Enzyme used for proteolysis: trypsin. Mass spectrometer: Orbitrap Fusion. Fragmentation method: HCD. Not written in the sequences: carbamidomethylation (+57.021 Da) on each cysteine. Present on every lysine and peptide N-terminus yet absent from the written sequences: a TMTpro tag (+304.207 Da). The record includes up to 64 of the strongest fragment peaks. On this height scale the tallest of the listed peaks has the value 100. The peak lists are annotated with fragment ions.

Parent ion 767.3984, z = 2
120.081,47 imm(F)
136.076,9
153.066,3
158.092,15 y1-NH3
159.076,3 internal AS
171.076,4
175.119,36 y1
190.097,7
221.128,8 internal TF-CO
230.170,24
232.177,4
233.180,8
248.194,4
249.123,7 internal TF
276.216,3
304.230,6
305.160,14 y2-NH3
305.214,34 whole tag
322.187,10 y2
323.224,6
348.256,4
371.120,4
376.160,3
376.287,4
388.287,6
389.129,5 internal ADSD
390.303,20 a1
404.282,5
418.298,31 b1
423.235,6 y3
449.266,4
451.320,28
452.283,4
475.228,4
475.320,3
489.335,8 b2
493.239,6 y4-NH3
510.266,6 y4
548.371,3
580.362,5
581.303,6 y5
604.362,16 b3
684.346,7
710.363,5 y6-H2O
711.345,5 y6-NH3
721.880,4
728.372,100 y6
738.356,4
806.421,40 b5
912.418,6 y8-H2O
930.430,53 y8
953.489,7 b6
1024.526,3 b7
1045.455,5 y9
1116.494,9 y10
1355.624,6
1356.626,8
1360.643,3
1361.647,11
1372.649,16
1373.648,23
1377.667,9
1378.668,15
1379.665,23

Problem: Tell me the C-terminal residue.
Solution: Arginine (R).

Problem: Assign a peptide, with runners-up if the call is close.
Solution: LADSDFASTFR, 99%

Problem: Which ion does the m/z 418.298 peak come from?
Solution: The identity of the m/z 418.298 peak is b1: the first residue (L), charge 1+.

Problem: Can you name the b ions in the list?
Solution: b1, b2, b3, b5, b6 and b7.